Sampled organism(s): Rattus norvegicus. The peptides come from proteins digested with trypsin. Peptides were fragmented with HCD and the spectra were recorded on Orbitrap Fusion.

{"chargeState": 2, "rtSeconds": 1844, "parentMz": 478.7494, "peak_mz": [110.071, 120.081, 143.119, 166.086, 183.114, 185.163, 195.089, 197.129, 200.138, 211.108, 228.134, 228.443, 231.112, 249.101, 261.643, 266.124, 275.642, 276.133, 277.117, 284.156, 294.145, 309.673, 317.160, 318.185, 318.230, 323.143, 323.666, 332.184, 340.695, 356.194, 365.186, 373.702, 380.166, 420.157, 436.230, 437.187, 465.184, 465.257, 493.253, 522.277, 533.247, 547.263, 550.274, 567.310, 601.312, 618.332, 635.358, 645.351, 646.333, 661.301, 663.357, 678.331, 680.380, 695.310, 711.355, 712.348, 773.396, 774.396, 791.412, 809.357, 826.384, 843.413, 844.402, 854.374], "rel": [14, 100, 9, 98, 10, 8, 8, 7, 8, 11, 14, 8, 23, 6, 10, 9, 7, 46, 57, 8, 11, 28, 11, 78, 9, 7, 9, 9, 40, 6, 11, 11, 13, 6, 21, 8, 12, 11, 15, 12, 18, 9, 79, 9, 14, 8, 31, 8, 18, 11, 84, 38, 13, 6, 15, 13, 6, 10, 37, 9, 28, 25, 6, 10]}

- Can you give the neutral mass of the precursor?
  Neutral mass: 955.484 Da; formula: (m/z − 1.00728) × 2.

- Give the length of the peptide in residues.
  The peptide has 8 residues.

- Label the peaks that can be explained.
  y1 166.086, y2 294.145, y5 601.312, y6++ 365.186, y7 843.413, b2 228.134, b3 356.194, b4 493.253, b5 550.274, b5++ 275.642, b6 663.357, b6++ 332.184, b7 791.412, y2-H2O 276.133, y2-NH3 277.117, y6-NH3 712.348, y7-NH3 826.384, b2-NH3 211.108, b5-NH3 533.247, b6-H2O 645.351, b6-NH3 646.333, b6-NH3++ 323.666, b7-NH3 774.396, a2 200.138, a4 465.257, a5 522.277, internal HG 195.089, internal QH 266.124, internal NQH 380.166, internal QHGI 436.230, internal NQHG 437.187, imm H 110.071, imm F 120.081

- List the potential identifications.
  LNQHGIQF
Confidence: 0.99

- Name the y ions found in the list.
  y1, y2, y5, y6 and y7.

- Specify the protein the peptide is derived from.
  Saccharopine dehydrogenase-like oxidoreductase (Sccpdh, Q6AY30), residues 414 to 421.